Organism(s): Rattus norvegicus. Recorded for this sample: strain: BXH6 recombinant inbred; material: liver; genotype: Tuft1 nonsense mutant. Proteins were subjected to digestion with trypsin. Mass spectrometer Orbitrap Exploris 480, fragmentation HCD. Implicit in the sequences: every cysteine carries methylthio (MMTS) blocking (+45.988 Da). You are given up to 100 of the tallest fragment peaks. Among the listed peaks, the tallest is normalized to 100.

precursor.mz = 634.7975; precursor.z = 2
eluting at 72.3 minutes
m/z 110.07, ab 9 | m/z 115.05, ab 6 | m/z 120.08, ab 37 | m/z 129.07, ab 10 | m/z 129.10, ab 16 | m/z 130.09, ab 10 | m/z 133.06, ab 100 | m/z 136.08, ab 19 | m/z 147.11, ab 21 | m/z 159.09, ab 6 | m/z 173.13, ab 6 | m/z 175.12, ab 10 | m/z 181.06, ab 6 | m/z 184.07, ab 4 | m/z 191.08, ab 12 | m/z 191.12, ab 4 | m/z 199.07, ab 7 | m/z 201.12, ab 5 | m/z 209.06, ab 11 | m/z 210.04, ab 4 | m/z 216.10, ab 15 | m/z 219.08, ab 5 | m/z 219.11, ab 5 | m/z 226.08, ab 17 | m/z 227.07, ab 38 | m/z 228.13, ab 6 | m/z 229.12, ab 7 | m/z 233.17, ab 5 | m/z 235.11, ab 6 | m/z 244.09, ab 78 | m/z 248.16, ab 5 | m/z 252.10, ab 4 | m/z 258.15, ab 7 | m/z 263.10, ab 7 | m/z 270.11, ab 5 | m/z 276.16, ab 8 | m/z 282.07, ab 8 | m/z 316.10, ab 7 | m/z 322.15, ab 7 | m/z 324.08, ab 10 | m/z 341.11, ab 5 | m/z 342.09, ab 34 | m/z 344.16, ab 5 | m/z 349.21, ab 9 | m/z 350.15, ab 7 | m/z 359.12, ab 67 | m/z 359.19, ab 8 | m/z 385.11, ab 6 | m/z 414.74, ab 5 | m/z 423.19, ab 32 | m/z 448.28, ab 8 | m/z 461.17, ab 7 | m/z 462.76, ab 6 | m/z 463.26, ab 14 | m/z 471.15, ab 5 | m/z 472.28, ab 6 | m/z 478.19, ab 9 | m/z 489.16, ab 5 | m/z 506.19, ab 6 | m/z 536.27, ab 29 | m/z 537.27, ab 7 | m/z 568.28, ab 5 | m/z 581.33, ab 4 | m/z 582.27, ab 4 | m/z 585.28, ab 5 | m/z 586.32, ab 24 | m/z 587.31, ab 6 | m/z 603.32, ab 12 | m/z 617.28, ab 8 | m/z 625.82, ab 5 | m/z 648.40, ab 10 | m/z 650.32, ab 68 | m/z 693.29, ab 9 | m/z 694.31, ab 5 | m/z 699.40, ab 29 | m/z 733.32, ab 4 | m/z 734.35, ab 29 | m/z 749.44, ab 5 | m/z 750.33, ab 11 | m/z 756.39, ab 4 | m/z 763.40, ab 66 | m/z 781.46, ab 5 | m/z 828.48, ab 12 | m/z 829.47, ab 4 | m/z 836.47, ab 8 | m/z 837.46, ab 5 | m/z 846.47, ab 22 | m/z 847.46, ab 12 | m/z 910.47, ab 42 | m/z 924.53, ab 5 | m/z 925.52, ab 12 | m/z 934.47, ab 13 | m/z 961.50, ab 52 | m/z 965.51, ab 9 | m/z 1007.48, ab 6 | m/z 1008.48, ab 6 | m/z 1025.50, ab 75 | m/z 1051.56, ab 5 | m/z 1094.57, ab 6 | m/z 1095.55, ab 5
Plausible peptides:
  DQDFLNLM[Oxidation]EK: very strong
Calculated mass: 1267.5755 Da
Mass error: +3.9 ppm
Intensity explained: 59%
Neutral mass: 1267.580 Da
Order not fixed by the main ion series: D1-Q2
Fragment assignments: immonium F (120.08), y(1)-H2O (129.10), y(1)-NH3 (130.09), y(1) (147.11), a(2) (216.10), b(2)-H2O (226.08), b(2)-NH3 (227.07), int(LN) (228.13), int(DF-CO) (235.11), b(2) (244.09), y(2)-H2O (258.15), int(DF) (263.10), y(2) (276.16), b(3)-H2O (341.11), b(3)-NH3 (342.09), b(3) (359.12), y(3)-CH4SO (359.19), y(3) (423.19), a(4) (478.19), b(4)-NH3 (489.16), b(4) (506.19), y(4) (536.27), y(9)-H2O²⁺ (568.28), y(5)-CH4SO (586.32), y(5) (650.32), y(6)-CH4SO (699.40), y(6) (763.40), y(7)-CH4SO (846.47), y(7) (910.47), y(8)-CH4SO (961.50), y(8)-H2O (1007.48), y(8)-NH3 (1008.48), y(8) (1025.50)